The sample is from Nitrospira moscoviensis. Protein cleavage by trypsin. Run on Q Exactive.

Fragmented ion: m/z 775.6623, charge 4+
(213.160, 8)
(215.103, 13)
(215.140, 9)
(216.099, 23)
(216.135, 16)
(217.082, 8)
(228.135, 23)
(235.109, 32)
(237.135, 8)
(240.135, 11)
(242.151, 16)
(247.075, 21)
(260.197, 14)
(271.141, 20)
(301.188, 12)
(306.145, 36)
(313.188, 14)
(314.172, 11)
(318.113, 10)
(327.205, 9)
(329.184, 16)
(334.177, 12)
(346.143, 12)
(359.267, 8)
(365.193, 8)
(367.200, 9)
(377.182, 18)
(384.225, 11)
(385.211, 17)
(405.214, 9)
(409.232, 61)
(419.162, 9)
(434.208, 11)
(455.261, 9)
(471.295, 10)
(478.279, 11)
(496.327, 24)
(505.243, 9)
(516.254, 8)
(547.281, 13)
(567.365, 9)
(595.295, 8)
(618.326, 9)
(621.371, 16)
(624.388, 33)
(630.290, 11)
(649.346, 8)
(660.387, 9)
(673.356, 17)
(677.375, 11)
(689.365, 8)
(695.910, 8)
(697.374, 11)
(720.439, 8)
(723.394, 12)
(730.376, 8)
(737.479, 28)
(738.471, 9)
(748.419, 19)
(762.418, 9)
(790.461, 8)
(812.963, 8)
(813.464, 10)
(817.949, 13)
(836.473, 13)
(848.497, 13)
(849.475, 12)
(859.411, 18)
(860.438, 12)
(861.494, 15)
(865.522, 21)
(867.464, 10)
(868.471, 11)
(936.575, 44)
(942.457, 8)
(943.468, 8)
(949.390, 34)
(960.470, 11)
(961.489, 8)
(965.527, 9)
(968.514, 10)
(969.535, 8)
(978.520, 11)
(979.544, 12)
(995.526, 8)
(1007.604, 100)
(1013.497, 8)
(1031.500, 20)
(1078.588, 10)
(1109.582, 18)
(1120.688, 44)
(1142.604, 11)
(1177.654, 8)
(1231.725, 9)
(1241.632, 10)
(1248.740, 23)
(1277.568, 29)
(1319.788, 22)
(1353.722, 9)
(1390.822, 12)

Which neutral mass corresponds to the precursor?
Neutral mass: 3098.620 Da; formula: (m/z − 1.00728) × 4.

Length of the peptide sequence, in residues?
Residue count: 31.

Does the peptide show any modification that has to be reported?
No, there is none to report.

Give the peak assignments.
y2 +IK 260.20, y3 +V 359.27, y4 +H 496.33, y5 +A 567.37, y6 +G 624.39, y7 +L 737.48, y8 +Q 865.52, y9 +A 936.58, y10 +A 1007.60, y11 +I 1120.69, y12 +Q 1248.74, y13 +A 1319.79, y13++ 660.39, y14 +A 1390.82, y14++ 695.91, y16++ +AY 812.96, y19++ +DVV 969.54, b3 +GSA 216.10, b4 +L 329.18, b7 +SKE 673.36, b8 +G 730.38, b9 +E 859.41, b10 +T 960.47, b11 +A 1031.50, b11++ 516.25, b13 +MD 1277.57, y7-NH3 720.44, y8-NH3 848.50, y12-NH3 1231.73, b10-H2O 942.46, b11-H2O 1013.50, b13-H2O++ 630.29, a4 301.19, int. VI 213.16, int. DV 215.10, int. SK 216.14, int. AY 235.11, int. HV 237.14, int. QI 242.15, int. MD 247.08, int. AAQ 271.14, int. AYA 306.15, int. AQI 313.19, int. DVV 314.17, int. AMD 318.11, int. VAY 334.18, int. MDV 346.14, int. GAHV 365.19, int. AYAA 377.18, int. AAQI 384.23, int. DVVA 385.21, int. VAYA 405.21, int. TAMD 419.16, int. YAAQ 434.21, y16++ iso1 813.46, b10-H2O iso1 943.47

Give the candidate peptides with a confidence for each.
GSALSKEGETAMDVVAYAAQIAAQLGAHVIK, 0.99